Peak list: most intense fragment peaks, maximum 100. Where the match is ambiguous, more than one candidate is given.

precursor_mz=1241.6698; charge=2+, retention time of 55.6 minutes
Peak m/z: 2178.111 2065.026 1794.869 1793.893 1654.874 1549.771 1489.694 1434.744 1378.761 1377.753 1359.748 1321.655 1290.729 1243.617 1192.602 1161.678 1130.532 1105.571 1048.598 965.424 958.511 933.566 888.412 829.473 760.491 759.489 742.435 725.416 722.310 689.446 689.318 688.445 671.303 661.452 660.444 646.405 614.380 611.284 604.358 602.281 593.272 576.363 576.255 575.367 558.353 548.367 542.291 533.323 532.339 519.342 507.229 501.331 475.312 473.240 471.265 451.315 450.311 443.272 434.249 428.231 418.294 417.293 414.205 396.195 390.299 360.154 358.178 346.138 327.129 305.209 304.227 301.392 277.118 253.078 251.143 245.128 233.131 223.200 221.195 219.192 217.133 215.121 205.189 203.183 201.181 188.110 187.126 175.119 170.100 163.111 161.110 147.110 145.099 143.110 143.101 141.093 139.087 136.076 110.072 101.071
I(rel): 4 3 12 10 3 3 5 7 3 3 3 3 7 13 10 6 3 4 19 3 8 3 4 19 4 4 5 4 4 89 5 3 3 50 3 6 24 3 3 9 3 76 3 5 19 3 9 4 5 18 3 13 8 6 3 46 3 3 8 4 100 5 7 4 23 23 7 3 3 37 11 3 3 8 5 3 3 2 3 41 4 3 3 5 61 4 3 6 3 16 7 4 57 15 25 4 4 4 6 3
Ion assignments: y1 (451.315), y2 (614.380), y3 (742.435), y4 (829.473), y5 (958.511), y6 (1105.571), y7 (1192.602), y8 (1321.655), y9 (1434.744), y10 (1549.771), y12 (1793.893), y15 (2065.026), b1 (418.294), b2 (519.342), b3 (576.363), b4 (689.446), b6 (933.566), b7 (1048.598), b8 (1161.678), b9 (1290.729), b10 (1377.753), y3-17 (725.416), b2-18 (501.331), b3-18 (558.353), b10-18 (1359.748), a1 (390.299), a3 (548.367), a4 (661.452), int. PF-28 (217.133), int. PF (245.128), int. FE (277.118), int. PFD (360.154), int. LPFD (473.240), int. PFDLE (602.281), Imm-Q (101.071), Imm-Y (136.076), intact tag (305.209), b10 M+1 (1378.761)
Ranking:
* (+304.21)-ITGLPFDLESFESQYK(+304.21) [0.99]
Calculated mass: 2481.3253 Da | Error: -0.1 ppm | Explained intensity: 58% | Bonds covered: 14 of 15 | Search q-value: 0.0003 | Taxon: Penaeus vannamei

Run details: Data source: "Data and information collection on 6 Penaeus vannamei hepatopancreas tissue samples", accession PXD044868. Sample origin: Penaeus vannamei. Sample conditions: material: hepatopancreas; treatment: white spot syndrome virus infection; time: 12 h post infection. Digestion was done with trypsin. Acquisition was done on Q Exactive HF.